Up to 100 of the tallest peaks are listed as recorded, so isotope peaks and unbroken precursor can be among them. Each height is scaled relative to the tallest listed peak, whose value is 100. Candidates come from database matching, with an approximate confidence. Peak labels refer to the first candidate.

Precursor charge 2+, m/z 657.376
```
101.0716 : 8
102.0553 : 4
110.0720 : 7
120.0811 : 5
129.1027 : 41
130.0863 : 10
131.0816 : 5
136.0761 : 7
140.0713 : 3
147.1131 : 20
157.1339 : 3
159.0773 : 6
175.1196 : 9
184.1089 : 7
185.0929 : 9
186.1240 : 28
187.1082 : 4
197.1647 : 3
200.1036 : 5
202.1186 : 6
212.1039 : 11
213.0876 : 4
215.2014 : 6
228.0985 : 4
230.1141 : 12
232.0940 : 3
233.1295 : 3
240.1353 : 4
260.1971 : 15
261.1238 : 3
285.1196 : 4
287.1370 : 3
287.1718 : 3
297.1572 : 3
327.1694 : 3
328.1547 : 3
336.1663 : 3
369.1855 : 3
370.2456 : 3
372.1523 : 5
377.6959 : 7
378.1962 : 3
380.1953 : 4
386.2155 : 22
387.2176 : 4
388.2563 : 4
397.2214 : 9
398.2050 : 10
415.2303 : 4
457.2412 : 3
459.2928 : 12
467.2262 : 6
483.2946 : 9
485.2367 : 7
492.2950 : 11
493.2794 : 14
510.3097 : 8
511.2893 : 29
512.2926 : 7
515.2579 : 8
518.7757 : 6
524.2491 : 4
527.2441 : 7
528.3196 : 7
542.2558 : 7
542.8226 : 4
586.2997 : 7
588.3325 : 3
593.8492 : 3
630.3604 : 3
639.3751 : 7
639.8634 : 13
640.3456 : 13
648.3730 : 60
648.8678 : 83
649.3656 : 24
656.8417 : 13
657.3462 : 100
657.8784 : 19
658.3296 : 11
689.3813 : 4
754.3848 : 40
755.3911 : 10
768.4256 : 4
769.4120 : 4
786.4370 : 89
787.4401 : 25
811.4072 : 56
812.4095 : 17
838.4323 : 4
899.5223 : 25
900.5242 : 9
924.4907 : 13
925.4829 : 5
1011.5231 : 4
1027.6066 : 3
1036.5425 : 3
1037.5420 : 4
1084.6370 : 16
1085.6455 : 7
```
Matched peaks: a1+ 101.0716; immonium E 102.0553; y1-H2O+ 129.1027; y1-NH3+ 130.0863; y1+ 147.1131; int(GK) 186.1240; int(AQ) 200.1036; a2+ 202.1186; b2-H2O+ 212.1039; b2-NH3+ 213.0876; b2+ 230.1141; y2+ 260.1971; b3+ 287.1370; int(TGK) 287.1718; y3-H2O+ 370.2456; y3+ 388.2563; b4-H2O+ 397.2214; b4-NH3+ 398.2050; b4+ 415.2303; y4+ 459.2928; b5-H2O+ 510.3097; b5-NH3+ 511.2893; b5-NH3+ isotope 512.2926; b10-H2O++ 518.7757; int(PTEAQ) 527.2441; b5+ 528.3196; y10++ 542.8226; y5+ 588.3325; precursor-H2O++ 648.3730; precursor-NH3++ 648.8678; precursor-NH3++ isotope 649.3656; y6+ 689.3813; y7-H2O+ 768.4256; y7-NH3+ 769.4120; y7+ 786.4370; y7+ isotope 787.4401; b8-NH3+ 838.4323; y8+ 899.5223; y8+ isotope 900.5242; b10-H2O+ 1036.5425; b10-H2O+ isotope 1037.5420; y10+ 1084.6370; y10+ isotope 1085.6455
Candidate peptides:
1. QTGKLPTEAQLK (confidence 99%)
Mods: none; Elemental formula: C57H100N16O19; Explained intensity: 53%; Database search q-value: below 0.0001; Protein: Geranylgeranyl diphosphate reductase, chloroplastic (GGR, D7FRX5); Residues: 364-375; Protein's organism: Ectocarpus siliculosus; Residues the ladder does not order: Q1-T2
Looks chimeric with: GTSGSLGPAAEPGGR, charge 2, m/z 657.33; its peaks: b2+ 159.0773; y1+ 175.1196; y4+ 386.2155; y5+ 515.2579; y6+ 586.2997; y8+ 754.3848; y9+ 811.4072; y10+ 924.4907; y11+ 1011.5231

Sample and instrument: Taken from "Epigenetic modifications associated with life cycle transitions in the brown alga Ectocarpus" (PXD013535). Species sampled: Ectocarpus siliculosus. Sample conditions: strain: Ec32; material: histones from isolated nuclei; extract: acid-extracted histones, SDS-PAGE gel band, protease digest. Enzyme: trypsin. Instrument = Q Exactive HF-X; fragmentation = HCD.